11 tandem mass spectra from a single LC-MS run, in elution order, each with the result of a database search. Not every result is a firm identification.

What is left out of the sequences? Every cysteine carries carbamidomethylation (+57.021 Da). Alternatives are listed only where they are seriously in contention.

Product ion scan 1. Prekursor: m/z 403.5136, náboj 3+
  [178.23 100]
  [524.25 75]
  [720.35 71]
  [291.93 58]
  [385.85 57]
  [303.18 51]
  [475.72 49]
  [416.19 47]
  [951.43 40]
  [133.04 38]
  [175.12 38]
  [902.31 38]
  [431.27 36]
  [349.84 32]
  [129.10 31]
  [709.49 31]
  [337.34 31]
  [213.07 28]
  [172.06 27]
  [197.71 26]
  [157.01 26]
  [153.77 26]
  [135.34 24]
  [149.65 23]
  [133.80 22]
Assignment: CPTECEKQR via the M+1 peak (almost certain, 99%)
Explained intensity: 43%
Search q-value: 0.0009
Peaks accounted for:
mz,ion
524.25,y8²⁺
720.35,y5
303.18,y2
475.72,y7²⁺
416.19,y6-H2O²⁺
133.04,a1
175.12,y1
431.27,y3
349.84,y8³⁺

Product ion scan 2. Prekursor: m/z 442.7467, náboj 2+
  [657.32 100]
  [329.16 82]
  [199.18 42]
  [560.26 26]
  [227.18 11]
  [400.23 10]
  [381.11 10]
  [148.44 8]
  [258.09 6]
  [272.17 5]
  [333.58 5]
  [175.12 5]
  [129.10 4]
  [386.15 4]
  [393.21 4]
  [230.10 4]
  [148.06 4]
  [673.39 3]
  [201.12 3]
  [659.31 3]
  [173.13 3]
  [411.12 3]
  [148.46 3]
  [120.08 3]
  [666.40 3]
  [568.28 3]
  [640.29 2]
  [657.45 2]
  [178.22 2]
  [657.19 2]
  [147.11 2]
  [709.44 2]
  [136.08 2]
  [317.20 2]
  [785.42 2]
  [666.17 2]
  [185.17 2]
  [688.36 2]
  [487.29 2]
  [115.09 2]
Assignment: LLPCQPR via the M+1 peak (almost certain, 99%)
Explained intensity: 77%
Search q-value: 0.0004
Peaks accounted for:
mz,ion
657.32,y5
329.16,y5²⁺
199.18,a2
560.26,y4
227.18,b2
400.23,y3
258.09,int. PC
272.17,y2
175.12,y1
386.15,int. PCQ
230.10,int. PC-CO
640.29,y5-NH3

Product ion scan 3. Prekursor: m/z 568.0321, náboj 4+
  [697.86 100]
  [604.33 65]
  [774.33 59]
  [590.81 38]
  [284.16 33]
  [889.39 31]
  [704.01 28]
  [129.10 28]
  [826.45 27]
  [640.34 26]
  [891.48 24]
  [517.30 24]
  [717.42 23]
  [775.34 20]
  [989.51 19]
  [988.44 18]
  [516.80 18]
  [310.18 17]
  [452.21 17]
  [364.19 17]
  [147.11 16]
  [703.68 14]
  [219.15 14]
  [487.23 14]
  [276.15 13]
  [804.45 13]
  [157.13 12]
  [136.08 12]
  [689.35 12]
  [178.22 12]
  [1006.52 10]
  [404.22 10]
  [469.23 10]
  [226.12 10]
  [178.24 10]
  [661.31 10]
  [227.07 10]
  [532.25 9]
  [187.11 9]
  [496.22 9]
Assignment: GTDKEQDVDVSSHSHTINGLK via the M+2 peak (highly likely, 90%)
Explained intensity: 43%
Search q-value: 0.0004
Peaks accounted for:
mz,ion
697.86,y13²⁺
774.33,b7
590.81,y11²⁺
704.01,y19³⁺ iso1
129.10,y1-H2O
640.34,y12²⁺
989.51,y9-NH3
988.44,b9
147.11,y1
703.68,y19³⁺
689.35,y13-NH3²⁺
1006.52,y9

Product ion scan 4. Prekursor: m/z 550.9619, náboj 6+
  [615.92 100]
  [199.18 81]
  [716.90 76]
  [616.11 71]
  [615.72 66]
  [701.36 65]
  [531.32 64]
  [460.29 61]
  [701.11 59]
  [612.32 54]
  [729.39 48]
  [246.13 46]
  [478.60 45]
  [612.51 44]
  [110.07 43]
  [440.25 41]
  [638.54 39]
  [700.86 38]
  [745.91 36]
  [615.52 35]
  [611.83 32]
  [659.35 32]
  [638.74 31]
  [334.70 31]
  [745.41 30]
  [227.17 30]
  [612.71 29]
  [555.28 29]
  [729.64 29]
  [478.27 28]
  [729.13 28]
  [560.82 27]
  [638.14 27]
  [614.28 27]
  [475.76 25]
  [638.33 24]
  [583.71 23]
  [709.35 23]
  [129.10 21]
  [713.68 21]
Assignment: LLCLDGTRKPVTEAQSCHLAVAPNHAVVSR via the M+1 peak (about even, 60%); else other (about even, 40%)
Peaks accounted for:
mz,ion
199.18,a2
531.32,y5
460.29,y4
110.07,imm H
440.25,y8²⁺
334.70,y6²⁺
227.17,b2
560.82,y11²⁺
475.76,y9²⁺

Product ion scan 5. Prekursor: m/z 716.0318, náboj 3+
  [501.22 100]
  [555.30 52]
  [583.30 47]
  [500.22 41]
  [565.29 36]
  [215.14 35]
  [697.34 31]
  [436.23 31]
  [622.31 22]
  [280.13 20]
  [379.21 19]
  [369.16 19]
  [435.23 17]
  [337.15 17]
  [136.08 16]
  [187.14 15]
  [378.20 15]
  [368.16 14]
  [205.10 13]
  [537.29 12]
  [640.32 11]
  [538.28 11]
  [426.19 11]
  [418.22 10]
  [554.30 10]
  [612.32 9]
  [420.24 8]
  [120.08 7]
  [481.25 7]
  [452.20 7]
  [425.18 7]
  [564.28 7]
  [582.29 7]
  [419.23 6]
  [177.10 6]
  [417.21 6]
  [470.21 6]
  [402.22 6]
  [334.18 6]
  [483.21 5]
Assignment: no peptide assigned

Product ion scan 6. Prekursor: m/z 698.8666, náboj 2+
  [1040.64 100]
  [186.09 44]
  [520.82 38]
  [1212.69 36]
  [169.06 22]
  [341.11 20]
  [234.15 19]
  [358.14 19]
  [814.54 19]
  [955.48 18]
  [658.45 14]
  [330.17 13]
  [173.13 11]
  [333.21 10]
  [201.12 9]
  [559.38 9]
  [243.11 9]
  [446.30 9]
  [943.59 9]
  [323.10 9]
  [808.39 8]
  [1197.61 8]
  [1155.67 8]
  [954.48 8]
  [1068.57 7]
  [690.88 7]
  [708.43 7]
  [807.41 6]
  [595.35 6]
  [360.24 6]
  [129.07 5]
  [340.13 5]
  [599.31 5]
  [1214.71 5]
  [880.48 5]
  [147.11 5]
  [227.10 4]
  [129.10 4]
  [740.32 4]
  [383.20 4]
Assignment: SIEIFGQFN[Deamidated]GRK (more likely than not, 70%); else SIEIFGQ[Deamidated]FNGRK (less likely, 5%); else other (less likely, 25%)
Peaks accounted for, assuming the first:
mz,ion
330.17,b3
173.13,a2
201.12,b2
954.48,y8
807.41,y7
360.24,y3
147.11,y1
129.10,y1-H2O

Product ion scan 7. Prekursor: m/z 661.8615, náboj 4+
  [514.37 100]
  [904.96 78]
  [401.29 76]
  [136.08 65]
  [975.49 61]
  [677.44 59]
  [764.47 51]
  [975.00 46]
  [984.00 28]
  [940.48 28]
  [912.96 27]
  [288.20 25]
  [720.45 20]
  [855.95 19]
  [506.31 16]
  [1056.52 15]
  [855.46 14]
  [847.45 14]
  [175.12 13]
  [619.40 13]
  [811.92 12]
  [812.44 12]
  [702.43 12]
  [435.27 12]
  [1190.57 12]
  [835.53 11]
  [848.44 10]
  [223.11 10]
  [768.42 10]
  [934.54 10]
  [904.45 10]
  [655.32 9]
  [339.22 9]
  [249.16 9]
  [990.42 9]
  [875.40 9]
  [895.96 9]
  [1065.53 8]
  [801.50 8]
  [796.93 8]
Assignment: IAIHALTVDSGTRAEGTDASYILIR via the M+1 peak (almost certain, 99%)
Explained intensity: 88%
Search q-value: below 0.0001
Peaks accounted for:
mz,ion
514.37,y4
904.96,b18²⁺
401.29,y3
136.08,imm Y
975.49,b20-NH3²⁺
677.44,y5
764.47,y6
975.00,b20-H2O²⁺
984.00,b20²⁺
940.48,b19²⁺
912.96,y17²⁺
288.20,y2
720.45,b7
506.31,b5
1056.52,b21-H2O²⁺
855.46,y16²⁺
847.45,b17²⁺
175.12,y1
619.40,b6
811.92,y15²⁺
702.43,b7-H2O
435.27,b4
768.42,b15²⁺
934.54,b9
904.45,y17-NH3²⁺
339.22,y5²⁺
895.96,b18-H2O²⁺
1065.53,b21²⁺
801.50,b8-H2O
796.93,b16²⁺

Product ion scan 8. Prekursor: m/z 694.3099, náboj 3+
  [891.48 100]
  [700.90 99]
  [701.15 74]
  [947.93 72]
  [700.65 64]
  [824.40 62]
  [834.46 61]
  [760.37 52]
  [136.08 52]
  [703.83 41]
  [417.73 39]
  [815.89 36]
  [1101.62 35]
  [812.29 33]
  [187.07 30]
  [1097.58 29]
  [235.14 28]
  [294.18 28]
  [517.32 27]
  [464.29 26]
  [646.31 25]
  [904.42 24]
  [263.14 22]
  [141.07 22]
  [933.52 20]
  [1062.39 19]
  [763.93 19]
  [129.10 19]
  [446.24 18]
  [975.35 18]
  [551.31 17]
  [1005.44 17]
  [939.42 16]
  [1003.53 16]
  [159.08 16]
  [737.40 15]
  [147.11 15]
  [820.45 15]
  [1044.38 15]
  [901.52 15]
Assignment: ADSCQLDYSQGPCLGLFK + a sodium ion in place of a proton (+21.982 Da) (site open) (highly likely, 90%)
Peaks accounted for:
mz,ion
891.48,y8
947.93,y16²⁺
824.40,y14²⁺
834.46,y7
760.37,y13²⁺
136.08,imm Y
703.83,y12²⁺
417.73,y7²⁺
815.89,y14-NH3²⁺
812.29,b7
187.07,b2
294.18,y2
464.29,y4
904.42,y15²⁺
1062.39,b9
129.10,y1-H2O
446.24,y8²⁺
975.35,b8
1005.44,y17²⁺
939.42,y16-NH3²⁺
159.08,a2
737.40,y6
147.11,y1
1044.38,b9-H2O

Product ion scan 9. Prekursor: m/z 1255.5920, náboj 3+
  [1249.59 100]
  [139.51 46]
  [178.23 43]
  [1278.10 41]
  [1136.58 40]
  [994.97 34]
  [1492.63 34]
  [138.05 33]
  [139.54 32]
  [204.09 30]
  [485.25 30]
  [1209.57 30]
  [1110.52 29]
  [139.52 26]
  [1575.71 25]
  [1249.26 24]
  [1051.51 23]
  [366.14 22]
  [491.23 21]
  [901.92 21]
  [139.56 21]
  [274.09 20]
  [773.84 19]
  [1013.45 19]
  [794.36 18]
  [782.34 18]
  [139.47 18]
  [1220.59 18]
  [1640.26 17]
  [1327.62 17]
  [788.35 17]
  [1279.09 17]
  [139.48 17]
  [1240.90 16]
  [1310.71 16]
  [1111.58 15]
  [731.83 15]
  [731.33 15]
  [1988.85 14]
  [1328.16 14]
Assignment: GMVRDENYNNLADAVISVGGINHDVTSGAHGDYFR via the M+1 peak (highly likely, 90%)
Explained intensity: 50%
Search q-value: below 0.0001
Peaks accounted for:
mz,ion
1249.59,precursor-NH3³⁺
1278.10,b24²⁺
994.97,y19²⁺
1492.63,b13
485.25,y3
1209.57,y11
1575.71,y14
1249.26,precursor-H2O³⁺
1051.51,y20²⁺
901.92,y17²⁺
773.84,b14-NH3²⁺
794.36,y6
782.34,b14²⁺
1220.59,b23²⁺
1640.26,b32²⁺
1327.62,b25²⁺
788.35,y14²⁺
731.83,y13²⁺ iso1
731.33,y13²⁺

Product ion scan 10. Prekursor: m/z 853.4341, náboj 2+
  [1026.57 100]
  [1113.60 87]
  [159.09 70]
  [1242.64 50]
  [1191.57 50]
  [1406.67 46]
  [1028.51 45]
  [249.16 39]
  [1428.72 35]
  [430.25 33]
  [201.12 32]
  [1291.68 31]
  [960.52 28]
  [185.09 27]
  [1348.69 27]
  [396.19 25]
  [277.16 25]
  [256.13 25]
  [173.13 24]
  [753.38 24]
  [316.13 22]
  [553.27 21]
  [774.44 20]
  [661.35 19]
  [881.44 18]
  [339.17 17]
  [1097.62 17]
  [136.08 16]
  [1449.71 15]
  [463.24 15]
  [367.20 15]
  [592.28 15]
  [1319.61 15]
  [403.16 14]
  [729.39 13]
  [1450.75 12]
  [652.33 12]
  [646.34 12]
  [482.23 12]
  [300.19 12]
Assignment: SLVSQYFQTVADYGK (highly likely, 90%)
Explained intensity: 30%
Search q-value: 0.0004
Peaks accounted for:
mz,ion
1191.57,y10
1406.67,y12
1028.51,y9
201.12,b2
173.13,a2
753.38,y7
553.27,y5
881.44,y8
136.08,imm Y
367.20,y3
1319.61,y11
652.33,y6
482.23,y4
300.19,b3

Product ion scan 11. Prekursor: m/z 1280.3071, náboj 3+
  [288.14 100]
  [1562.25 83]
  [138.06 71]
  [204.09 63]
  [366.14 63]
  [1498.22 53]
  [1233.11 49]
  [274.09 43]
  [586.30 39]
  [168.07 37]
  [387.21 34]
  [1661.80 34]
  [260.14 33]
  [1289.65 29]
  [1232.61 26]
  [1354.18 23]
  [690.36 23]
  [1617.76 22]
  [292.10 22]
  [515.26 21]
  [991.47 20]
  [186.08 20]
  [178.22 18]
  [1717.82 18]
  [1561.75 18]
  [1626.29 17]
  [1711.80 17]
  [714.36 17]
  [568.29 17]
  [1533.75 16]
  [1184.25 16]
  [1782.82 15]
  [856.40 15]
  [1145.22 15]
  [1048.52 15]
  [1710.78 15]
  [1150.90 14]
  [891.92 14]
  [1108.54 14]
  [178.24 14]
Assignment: TWVQAQGACQELGAQ[Deamidated]LLSLASYEEEHFVANMLNK via the M+2 peak (highly likely, 85%); else other (less likely, 15%)
Explained intensity: 54%
Peaks accounted for:
mz,ion
288.14,b2
1562.25,y28²⁺
1498.22,y26²⁺
1233.11,y22²⁺
586.30,b5
387.21,b3
1661.80,y30²⁺
260.14,a2
1289.65,y23²⁺
1354.18,y24²⁺
690.36,y6
1617.76,y29-NH3²⁺
515.26,b4
991.47,y17²⁺
1626.29,y29²⁺
714.36,b6
568.29,b5-H2O
1533.75,y27²⁺
1710.78,y14

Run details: Cleaved with trypsin. Instrument used: Orbitrap Fusion Lumos. Fragmentation used: HCD.